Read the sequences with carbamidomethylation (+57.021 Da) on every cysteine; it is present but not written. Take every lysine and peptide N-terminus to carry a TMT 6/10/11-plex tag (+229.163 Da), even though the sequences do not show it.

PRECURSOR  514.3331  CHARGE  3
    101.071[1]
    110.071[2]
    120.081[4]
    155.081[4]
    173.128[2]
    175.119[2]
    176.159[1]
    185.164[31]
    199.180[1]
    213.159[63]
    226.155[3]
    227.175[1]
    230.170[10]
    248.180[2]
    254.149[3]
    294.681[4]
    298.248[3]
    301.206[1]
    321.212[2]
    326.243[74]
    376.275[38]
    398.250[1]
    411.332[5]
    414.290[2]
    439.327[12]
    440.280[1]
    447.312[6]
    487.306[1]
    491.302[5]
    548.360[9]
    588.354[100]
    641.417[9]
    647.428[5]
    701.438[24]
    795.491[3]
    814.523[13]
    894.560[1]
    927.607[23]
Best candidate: AIVQPGVVTAK, confident, 99%
Mods: only the fixed ones
Error: +1.3 ppm
Explained intensity: 18%
Cleavages seen: 8 of 10
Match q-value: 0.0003
Protein's organism: Oceanidesulfovibrio marinus
Precursor neutral mass: 1539.977 Da
Cleavage: one end was not made by the enzyme
Stretches of unproven order: V3-Q4, P5-G6
Peak assignments: {"101.071": "Q immonium", "230.170": "intact tag", "301.206": "b1", "376.275": "y1", "414.290": "b2", "447.312": "y2", "548.360": "y3", "641.417": "b4", "647.428": "y4", "795.491": "b6", "894.560": "b7"}

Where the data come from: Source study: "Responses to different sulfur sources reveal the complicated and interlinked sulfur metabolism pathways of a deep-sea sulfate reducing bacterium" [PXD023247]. Sample species: Oceanidesulfovibrio marinus. Sample details: run type: fraction series; strain: CS1; material: cells. Proteolysis was carried out with trypsin. Measured on Q Exactive Plus (HCD).